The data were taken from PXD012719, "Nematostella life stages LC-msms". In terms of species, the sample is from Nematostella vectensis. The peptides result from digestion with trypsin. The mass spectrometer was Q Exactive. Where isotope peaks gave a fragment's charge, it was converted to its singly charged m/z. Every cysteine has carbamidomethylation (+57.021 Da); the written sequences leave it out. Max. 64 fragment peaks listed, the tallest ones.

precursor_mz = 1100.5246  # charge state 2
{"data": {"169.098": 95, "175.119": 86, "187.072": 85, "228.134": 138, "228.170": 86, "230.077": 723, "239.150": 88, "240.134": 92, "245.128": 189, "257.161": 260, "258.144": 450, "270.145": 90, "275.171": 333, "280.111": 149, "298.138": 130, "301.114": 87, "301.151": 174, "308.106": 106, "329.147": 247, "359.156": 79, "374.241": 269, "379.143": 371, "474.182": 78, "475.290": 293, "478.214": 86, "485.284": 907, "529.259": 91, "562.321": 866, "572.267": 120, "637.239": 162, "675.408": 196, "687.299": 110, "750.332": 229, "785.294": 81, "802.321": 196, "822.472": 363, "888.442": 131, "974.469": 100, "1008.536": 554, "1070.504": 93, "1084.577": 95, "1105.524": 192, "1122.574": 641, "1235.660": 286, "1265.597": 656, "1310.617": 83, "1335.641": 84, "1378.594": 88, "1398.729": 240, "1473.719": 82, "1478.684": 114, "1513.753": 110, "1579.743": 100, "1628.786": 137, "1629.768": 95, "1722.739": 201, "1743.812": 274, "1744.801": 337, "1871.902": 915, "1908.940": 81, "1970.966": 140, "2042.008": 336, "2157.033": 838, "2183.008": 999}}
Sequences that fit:
1. [+43.0058]-DAVKDDDYLNGEFISTVQK - highly likely
Elemental formula: C95H146N24O36 | Monoisotopic mass: 2199.0332 Da | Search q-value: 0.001 | Protein's organism: Nematostella vectensis
Explained peaks:
  187.072 internal GE
  228.134 internal LN
  228.170 internal VK
  230.077 b2
  257.161 y2-H2O
  258.144 y2-NH3
  275.171 y2
  301.114 internal NGE
  301.151 a3
  329.147 b3
  359.156 internal KDD
  374.241 y3
  474.182 internal KDDD
  475.290 y4
  562.321 y5
  572.267 b5
  675.408 y6
  687.299 b6
  785.294 b7-NH3
  802.321 b7
  822.472 y7
  1008.536 y9
  1122.574 y10
  1235.660 y11
  1398.729 y12
  1513.753 y13
  1628.786 y14
  1743.812 y15
  1744.801 y15 iso1
  1871.902 y16
  1970.966 y17
  2042.008 y18